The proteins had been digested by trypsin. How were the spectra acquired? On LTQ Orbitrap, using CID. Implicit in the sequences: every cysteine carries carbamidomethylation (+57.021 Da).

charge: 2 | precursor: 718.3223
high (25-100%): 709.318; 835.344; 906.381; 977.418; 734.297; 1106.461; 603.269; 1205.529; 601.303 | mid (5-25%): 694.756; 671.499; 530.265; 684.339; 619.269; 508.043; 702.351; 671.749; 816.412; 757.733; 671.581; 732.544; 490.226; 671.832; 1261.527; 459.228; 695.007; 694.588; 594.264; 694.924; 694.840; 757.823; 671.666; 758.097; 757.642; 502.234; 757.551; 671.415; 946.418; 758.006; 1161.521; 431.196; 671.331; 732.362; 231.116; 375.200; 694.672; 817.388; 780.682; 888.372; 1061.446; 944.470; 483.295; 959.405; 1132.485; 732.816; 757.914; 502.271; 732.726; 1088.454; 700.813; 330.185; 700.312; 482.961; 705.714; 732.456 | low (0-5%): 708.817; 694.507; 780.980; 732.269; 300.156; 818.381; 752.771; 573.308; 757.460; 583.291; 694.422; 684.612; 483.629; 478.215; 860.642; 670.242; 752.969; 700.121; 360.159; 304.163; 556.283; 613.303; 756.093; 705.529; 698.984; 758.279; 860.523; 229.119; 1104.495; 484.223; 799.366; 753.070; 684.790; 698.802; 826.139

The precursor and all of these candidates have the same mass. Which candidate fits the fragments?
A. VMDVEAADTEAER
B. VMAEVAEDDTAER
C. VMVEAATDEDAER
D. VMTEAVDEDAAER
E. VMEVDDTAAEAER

VMVEAATDEDAER, choice C.

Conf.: 99%
Peak labels: 229.12 [internal VE], 231.12 [b2], 300.16 [internal VEA], 304.16 [y2], 330.19 [b3], 360.16 [internal MVE], 375.20 [y3], 431.20 [internal MVEA], 459.23 [b4], 490.23 [y4], 502.27 [a5], 530.27 [b5], 573.31 [a6], 583.29 [b6-H2O], 594.26 [y11-H2O 2+], 601.30 [b6], 603.27 [y11 2+], 619.27 [y5], 684.34 [b7-H2O], 702.35 [b7], 709.32 [parent-H2O 2+], 734.30 [y6], 799.37 [b8-H2O], 835.34 [y7], 888.37 [y8-H2O], 906.38 [y8], 946.42 [b9], 959.41 [y9-H2O], 977.42 [y9], 1061.45 [b10], 1088.45 [y10-H2O], 1104.50 [a11], 1106.46 [y10], 1132.49 [b11], 1205.53 [y11], 1261.53 [b12]